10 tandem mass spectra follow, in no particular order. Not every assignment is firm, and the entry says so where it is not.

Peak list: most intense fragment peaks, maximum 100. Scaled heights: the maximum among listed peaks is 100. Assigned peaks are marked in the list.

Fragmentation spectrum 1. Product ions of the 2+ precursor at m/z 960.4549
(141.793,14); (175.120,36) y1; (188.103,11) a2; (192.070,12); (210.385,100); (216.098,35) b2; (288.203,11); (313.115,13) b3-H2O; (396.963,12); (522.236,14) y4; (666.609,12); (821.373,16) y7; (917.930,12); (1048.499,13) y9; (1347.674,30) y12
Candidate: NTDELGLEQVGIEMTDR (confidence 90%)

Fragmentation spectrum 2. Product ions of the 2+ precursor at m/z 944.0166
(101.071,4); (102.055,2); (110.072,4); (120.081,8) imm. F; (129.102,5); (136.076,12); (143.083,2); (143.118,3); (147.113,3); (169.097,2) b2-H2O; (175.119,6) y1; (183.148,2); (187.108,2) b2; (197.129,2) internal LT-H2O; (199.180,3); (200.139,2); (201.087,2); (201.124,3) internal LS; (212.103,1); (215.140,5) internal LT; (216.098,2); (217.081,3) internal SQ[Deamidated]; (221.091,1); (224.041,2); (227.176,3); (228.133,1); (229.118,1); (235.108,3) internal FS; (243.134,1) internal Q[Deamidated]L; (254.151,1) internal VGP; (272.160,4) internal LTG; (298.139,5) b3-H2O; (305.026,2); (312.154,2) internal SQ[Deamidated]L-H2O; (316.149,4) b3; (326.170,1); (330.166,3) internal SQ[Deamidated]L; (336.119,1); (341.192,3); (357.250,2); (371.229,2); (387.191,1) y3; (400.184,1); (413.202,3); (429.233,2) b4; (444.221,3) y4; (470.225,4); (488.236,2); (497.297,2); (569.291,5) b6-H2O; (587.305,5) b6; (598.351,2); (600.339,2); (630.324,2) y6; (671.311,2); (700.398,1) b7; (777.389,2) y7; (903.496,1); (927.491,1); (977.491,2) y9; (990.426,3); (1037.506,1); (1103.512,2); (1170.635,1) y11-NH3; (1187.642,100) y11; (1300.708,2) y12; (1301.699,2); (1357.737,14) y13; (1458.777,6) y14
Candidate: VSQ[Deamidated]LTGIPLSIFSVGPDR (confidence 99%)

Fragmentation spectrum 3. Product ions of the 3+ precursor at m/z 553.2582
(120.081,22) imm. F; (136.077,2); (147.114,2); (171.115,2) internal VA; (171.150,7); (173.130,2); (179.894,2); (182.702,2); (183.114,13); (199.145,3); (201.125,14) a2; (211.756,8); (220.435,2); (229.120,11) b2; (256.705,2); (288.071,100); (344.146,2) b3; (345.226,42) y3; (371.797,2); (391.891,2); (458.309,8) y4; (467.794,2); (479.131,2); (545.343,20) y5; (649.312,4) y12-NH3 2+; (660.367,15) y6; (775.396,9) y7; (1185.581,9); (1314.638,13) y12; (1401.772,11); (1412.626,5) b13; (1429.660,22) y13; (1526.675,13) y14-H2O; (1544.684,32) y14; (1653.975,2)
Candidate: LDDEGAFIDDSIVAR and a sodium ion in place of a proton (+21.982 Da), position not fixed by the fragments (confidence 90%)

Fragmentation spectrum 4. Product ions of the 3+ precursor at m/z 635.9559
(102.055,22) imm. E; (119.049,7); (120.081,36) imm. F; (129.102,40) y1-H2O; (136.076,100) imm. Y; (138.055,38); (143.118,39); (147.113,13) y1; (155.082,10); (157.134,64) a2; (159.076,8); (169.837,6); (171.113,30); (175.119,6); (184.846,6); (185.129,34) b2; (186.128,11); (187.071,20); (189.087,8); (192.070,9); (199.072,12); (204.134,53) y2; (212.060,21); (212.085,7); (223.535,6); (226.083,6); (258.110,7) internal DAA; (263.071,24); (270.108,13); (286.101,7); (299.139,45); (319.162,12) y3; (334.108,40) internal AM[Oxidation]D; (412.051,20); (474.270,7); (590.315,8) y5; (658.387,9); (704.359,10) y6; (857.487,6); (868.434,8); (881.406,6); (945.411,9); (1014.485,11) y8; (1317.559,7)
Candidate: LAM[Oxidation]DAASSEFYNKE[Methyl]DGK (confidence 35%)

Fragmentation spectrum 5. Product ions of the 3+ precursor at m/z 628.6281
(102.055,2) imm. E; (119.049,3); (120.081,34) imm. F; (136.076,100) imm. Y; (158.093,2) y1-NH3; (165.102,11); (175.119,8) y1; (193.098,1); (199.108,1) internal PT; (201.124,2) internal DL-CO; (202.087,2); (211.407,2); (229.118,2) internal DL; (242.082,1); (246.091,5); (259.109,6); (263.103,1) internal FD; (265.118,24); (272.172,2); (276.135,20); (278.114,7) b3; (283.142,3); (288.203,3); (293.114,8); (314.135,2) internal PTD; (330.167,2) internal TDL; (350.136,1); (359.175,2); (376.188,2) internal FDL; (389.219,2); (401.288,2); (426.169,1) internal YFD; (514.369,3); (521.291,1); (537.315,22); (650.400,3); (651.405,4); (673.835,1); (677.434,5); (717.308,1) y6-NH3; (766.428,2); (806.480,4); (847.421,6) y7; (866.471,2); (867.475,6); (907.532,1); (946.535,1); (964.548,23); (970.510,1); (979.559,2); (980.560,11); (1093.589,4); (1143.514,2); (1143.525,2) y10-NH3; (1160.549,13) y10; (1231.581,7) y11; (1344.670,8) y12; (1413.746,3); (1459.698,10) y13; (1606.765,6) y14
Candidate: GGYFDLAPTDLGENCRR (confidence 90%)

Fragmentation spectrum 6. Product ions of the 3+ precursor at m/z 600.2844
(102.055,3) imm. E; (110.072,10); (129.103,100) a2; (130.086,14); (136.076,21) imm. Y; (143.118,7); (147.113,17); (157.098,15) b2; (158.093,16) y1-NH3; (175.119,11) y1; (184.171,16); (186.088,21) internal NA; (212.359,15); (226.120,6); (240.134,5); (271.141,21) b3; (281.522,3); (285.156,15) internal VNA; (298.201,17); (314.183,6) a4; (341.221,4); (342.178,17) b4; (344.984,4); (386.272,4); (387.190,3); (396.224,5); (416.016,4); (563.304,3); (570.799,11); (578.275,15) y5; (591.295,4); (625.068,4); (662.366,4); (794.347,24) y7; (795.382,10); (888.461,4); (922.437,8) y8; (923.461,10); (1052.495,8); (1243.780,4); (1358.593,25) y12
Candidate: GVNAVYGTDKSESAMNR (confidence 99%)

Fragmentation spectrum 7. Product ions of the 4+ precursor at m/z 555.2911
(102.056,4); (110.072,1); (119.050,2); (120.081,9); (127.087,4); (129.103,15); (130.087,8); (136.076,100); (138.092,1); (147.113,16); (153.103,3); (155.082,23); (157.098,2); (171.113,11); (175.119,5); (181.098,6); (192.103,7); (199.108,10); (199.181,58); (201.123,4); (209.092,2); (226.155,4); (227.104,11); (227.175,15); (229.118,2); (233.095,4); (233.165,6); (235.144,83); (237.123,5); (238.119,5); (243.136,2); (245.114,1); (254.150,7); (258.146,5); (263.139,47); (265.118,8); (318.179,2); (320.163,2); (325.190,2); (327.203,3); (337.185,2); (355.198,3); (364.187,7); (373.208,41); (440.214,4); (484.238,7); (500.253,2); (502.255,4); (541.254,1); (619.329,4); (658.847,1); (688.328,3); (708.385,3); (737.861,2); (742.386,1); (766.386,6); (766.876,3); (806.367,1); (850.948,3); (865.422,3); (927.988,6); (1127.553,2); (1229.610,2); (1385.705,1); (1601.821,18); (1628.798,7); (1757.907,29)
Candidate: unidentified

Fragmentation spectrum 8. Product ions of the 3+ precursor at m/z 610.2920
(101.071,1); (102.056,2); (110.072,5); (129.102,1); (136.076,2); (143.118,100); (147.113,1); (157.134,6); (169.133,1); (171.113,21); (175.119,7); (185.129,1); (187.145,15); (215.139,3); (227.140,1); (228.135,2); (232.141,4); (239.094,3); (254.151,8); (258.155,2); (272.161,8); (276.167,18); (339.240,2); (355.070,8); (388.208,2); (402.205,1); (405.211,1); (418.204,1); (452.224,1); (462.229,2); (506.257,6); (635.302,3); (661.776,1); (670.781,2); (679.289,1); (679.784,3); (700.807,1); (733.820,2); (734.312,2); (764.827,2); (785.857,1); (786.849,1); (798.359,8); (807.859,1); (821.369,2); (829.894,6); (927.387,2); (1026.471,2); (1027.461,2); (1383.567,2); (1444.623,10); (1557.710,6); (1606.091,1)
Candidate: no peptide assigned

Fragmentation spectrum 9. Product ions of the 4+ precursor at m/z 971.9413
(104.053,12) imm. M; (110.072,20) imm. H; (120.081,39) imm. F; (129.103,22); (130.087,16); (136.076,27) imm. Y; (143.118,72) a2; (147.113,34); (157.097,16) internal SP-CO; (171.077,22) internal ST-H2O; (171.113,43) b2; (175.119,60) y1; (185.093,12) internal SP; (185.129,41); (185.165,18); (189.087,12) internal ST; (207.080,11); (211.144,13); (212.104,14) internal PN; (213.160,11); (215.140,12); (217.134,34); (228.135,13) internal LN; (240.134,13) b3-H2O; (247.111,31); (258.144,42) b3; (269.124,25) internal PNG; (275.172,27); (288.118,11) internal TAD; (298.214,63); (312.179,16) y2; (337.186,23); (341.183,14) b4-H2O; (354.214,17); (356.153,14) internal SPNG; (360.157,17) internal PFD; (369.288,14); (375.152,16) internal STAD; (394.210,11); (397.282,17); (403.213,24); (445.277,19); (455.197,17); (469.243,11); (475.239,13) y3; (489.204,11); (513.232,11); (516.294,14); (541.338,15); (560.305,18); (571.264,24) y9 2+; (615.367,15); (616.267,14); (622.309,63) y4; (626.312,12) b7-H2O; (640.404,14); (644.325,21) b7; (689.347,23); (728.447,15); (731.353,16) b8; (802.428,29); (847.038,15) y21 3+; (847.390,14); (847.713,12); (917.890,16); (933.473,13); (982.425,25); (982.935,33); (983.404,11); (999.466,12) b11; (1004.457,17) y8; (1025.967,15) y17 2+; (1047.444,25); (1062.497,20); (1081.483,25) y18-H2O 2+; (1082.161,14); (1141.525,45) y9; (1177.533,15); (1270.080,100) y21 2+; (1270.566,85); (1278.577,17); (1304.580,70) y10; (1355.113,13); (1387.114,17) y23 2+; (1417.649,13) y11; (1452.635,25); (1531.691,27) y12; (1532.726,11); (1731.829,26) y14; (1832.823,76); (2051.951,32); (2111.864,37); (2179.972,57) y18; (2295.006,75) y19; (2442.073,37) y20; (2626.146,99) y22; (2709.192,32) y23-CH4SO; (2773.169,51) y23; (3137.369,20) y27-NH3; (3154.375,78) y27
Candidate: GLSTADVSPNGIM[Oxidation]SPFDESMTSLNLYHN[Ammonia-loss]GIDFYHR (confidence 70%)

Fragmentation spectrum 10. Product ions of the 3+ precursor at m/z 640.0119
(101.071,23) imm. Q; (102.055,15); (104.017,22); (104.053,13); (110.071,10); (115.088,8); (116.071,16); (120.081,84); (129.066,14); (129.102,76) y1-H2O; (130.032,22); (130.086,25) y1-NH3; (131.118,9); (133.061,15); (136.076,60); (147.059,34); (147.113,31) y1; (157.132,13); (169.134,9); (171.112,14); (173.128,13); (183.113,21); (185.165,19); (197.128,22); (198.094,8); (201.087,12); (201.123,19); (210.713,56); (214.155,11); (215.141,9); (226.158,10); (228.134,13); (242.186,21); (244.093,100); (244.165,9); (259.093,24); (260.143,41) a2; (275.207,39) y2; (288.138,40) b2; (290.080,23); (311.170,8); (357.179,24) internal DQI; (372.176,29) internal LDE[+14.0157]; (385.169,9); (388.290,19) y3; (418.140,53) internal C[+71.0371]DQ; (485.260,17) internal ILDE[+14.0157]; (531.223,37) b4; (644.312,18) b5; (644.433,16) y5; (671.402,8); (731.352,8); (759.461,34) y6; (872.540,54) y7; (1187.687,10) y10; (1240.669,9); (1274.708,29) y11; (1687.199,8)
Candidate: IC[+71.0371]DQISDSILDE[+14.0157]ILKK (confidence 40%)

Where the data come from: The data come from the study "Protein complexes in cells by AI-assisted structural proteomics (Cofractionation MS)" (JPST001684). Taxon: Bacillus subtilis subsp. subtilis str. 168. Digest: trypsin. MS used: Q Exactive.